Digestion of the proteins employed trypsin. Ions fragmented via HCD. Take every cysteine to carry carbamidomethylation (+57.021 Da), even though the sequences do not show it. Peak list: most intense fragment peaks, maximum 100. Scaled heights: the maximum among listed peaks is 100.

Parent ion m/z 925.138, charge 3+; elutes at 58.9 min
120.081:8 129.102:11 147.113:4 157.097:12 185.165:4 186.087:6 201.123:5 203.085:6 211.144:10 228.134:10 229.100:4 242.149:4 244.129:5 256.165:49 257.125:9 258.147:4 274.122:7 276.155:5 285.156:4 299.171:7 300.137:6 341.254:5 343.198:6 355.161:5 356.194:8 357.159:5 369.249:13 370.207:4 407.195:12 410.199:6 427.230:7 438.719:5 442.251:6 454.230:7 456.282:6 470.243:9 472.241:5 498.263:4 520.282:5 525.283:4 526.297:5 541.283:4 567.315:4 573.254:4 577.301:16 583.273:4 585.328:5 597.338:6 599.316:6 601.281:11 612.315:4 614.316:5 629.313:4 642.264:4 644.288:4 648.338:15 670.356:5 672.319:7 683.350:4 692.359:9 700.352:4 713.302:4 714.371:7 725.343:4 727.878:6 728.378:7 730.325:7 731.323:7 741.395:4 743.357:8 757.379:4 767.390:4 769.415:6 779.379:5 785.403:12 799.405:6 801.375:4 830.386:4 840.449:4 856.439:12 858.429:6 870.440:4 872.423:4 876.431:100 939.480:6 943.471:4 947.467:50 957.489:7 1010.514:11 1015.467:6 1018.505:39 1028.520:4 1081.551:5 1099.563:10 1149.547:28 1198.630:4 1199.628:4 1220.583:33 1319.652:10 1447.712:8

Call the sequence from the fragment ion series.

The neutral mass of the precursor (m/z 925.138, 3+) is 2772.392 Da.

From the C-terminus, the y series, with water plus one proton (19.018) as its origin:
y1 147.113: +128.095 = K
y2 276.155: +129.042 = E
y3 407.195: +131.040 = M
y4 520.282: +113.087 = L/I
y5 577.301: +57.019 = G
y6 648.338: +71.037 = A
y7 779.379: +131.041 = M
y8 876.431: +97.052 = P
y9 947.467: +71.036 = A
y10 1018.505: +71.038 = A
y11 1149.547: +131.042 = M
y12 1220.583: +71.036 = A
y13 1319.652: +99.069 = V
y ion 1447.712: +128.060 = a gap that fits Q, or A + G (order open)
Mass difference, last y ion to MH+: 1325.69 = a stretch that the mass alone does not identify

The b series goes from the N-terminus, and its starting value is a proton (1.007):
b ion 157.097: +156.090 = a gap that fits R, or G + V (order open)
b ion 256.165: +99.068 = V
b ion 369.249: +113.084 = L/I
b ion 456.282: +87.033 = S
b ion 585.328: +129.046 = E
b ion 714.371: +129.043 = E
b ion 785.403: +71.032 = A
b ion 856.439: +71.036 = A
b ion 957.489: +101.050 = T
b ion 1028.520: +71.031 = A
b ion 1099.563: +71.043 = A
b ion 1198.630: +99.067 = V

Between the cleavages of b 1198.630 and y 1447.712, by the precursor mass: 128.06 = Q

Together the steps give (156.090 Da)VLSEEAATAAVQ(128.060 Da)VAMAAPMAGLMEK, with each open stretch written as its mass. Mass does not tell L from I, so L stands for either.

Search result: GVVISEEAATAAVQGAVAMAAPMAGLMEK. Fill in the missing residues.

156.090 Da is GV, whose residues add up to 156.090.
128.060 Da is GA, whose residues add up to 128.059.
Its calculated mass is 2772.386 Da, and the precursor gives 2772.392.

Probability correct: 99%
Ion assignments: 129.10 [a2]; 147.11 [y1]; 157.10 [b2]; 186.09 [internal QG]; 201.12 [internal IS]; 203.09 [internal AM]; 228.13 [internal VQ]; 229.10 [internal PM]; 242.15 [internal AAV]; 244.13 [internal AAT]; 256.17 [b3]; 257.13 [internal QGA]; 258.15 [y2-H2O]; 274.12 [internal AMA]; 276.16 [y2]; 285.16 [internal VQG]; 299.17 [internal AVQ]; 300.14 [internal APM]; 341.25 [a4]; 343.20 [internal TAAV]; 356.19 [internal AVQG]; 357.16 [internal PMAG]; 369.25 [b4]; 370.21 [internal AAVQ]; 407.20 [y3]; 438.72 [y8^2+]; 456.28 [b5]; 470.24 [internal PMAGL]; 520.28 [y4]; 567.32 [b6-H2O]; 577.30 [y5]; 585.33 [b6]; 601.28 [internal PMAGLM]; 648.34 [y6]; 714.37 [b7]; 767.39 [b8-H2O]; 779.38 [y7]; 785.40 [b8]; 856.44 [b9]; 858.43 [y8-H2O]; 876.43 [y8]; 939.48 [b10-H2O]; 947.47 [y9]; 957.49 [b10]; 1010.51 [b11-H2O]; 1018.51 [y10]; 1028.52 [b11]; 1081.55 [b12-H2O]; 1099.56 [b12]; 1149.55 [y11]; 1198.63 [b13]; 1199.63 [b13 isotope]; 1220.58 [y12]; 1319.65 [y13]; 1447.71 [y15]